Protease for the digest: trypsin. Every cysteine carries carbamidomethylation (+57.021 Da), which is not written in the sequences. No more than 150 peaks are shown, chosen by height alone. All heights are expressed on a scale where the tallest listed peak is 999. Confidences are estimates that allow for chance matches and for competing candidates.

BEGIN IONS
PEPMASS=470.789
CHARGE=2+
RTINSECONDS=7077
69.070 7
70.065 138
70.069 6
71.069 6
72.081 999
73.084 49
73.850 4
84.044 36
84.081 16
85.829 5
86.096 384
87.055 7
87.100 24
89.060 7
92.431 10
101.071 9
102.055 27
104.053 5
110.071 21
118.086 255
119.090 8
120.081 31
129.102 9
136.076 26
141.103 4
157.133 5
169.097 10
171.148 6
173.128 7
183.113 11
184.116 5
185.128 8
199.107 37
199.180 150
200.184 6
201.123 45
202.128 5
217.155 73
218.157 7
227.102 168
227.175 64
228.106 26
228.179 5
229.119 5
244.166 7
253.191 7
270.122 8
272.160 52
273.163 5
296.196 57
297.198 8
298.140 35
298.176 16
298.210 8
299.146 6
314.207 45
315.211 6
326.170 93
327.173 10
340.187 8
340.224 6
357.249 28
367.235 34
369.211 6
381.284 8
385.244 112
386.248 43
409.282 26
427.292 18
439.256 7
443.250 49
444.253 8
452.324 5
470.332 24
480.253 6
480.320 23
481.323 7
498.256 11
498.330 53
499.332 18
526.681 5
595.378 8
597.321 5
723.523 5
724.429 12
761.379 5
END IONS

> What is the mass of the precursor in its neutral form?
First m/z − 1.00728, then × 2: 939.563 Da.

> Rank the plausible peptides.
IISLAPEVV 99%

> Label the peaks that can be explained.
118.086: y1, 217.155: y2, 443.250: y4, 227.175: b2, 314.207: b3, 427.292: b4, 498.330: b5, 595.378: b6, 724.429: b7, 296.196: b3-H2O, 409.282: b4-H2O, 480.320: b5-H2O, 199.180: a2, 470.332: a5, 141.103: int AP-CO, 157.133: int LA-CO, 169.097: int AP, 173.128: int IS-CO, 183.113: int IS-H2O, 185.128: int LA, 199.107: int PE-CO, 201.123: int IS, 227.102: int PE, 229.119: int EV, 272.160: int SLA, 298.140: int APE, 326.170: int PEV, 369.211: int SLAP, 385.244: int ISLA, 70.065: Imm-P, 72.081: Imm-V, 84.044: Imm-E-H2O, 86.096: Imm-L/I, 102.055: Imm-E, 71.069: Imm-P isotope, 73.084: Imm-V isotope, 87.100: Imm-L/I isotope, 119.090: y1 isotope, 200.184: a2 isotope, 202.128: int IS isotope, 218.157: y2 isotope, 228.106: int PE isotope, 228.179: b2 isotope, 273.163: int SLA isotope, 297.198: b3-H2O isotope, 299.146: int APE isotope, 315.211: b3 isotope, 327.173: int PEV isotope, 386.248: int ISLA isotope, 444.253: y4 isotope, 481.323: b5-H2O isotope, 499.332: b5 isotope

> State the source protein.
Large ribosomal subunit protein uL14 (rplN, P56039, Helicobacter pylori), residues 114 to 122.

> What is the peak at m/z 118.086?
The ion observed at m/z 118.086 is y1. It represents the last residue (V), charge 1+.

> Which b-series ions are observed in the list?
b2, b3, b4, b5, b6 and b7.